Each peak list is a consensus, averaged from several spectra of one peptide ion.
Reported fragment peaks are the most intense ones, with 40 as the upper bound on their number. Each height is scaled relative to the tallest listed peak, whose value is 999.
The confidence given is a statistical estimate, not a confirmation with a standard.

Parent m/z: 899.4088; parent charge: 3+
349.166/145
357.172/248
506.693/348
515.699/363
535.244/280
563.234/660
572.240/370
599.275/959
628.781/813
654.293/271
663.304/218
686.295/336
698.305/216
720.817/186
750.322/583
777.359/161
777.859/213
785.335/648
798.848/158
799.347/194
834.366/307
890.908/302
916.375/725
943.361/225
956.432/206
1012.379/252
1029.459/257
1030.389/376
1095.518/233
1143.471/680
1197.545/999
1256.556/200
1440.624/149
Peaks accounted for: y3+ +DSK = 349.166; y4+ +W = 535.244; y5+ +Y = 698.305; y6+ +S = 785.335; y7+ +M = 916.375; y8+ +I = 1029.459; y10+ +PA = 1197.545; y10++ = 599.275; y11++ +Q = 663.304; y12+ +D = 1440.624; y12++ = 720.817; y13++ +I = 777.359; b7+ = 654.293; b9+ +C(cam)E = 943.361; b10+ +S = 1030.389; b10++ = 515.699; b11+ +I = 1143.471; b11++ = 572.240; b12+ +I = 1256.556; b12++ = 628.781; b13++ +D = 686.295; b14++ +Q = 750.322; b15++ +P = 798.848; b16++ +A = 834.366; b17++ +I = 890.908; b18++ +M = 956.432; b10-H2O+ = 1012.379; b10-H2O++ = 506.693; b11-H2O++ = 563.234; internal IDQ = 357.172; y13++ isotope = 777.859; b15++ isotope = 799.347
Suggested sequence: HAPSFGGC(cam)ESIIDQPAIMSYWDSK
Reliability: 99%
PTMs: carbamidomethylation on C8
Molecular formula: C119H174N30O38S2
Explained intensity: 98%
Backbone bonds with an ion: 14 of 23
Stretches of unproven order: H1-G7, C8-E9, D22-K24

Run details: Origin (species): Zea mays. The peptide ions were fragmented by CID.